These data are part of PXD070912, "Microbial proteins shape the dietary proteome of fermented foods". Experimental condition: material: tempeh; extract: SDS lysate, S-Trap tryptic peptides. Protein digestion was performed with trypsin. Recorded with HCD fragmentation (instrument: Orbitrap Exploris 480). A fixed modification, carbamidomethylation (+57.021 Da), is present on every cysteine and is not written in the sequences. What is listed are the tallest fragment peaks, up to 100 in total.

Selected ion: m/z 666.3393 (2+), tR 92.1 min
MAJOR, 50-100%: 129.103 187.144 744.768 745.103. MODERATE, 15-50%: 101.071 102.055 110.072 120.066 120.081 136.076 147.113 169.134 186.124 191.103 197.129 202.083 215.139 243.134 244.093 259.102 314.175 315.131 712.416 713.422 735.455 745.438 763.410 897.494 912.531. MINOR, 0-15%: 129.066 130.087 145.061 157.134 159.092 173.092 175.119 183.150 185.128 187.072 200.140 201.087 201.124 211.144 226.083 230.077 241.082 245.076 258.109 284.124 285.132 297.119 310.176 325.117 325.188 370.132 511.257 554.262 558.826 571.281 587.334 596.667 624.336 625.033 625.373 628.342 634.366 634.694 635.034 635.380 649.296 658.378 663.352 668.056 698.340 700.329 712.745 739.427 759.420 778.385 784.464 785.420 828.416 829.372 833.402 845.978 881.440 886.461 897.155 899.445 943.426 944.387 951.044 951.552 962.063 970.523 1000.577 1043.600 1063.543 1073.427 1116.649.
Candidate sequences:
- ENAITIGEALEAT [high, 90%]
Modifications: none; Bond coverage: 6 of 12; Neutral mass: 1330.664 Da; Peptide ends: one end was not made by the enzyme; Order taken from the database: E1-N2, I4-E8, L10-E11
Fragment assignments: y1+ = 120.066; y2+ = 191.103; b2+ = 244.093; b3+ = 315.131; b8+ = 828.416; b9+ = 899.445; y2-H2O+ = 173.092; y9-H2O+ = 886.461; b2-H2O+ = 226.083; b3-H2O+ = 297.119; b5-H2O+ = 511.257; b6-H2O+ = 624.336; b9-H2O+ = 881.440; a1+ = 102.055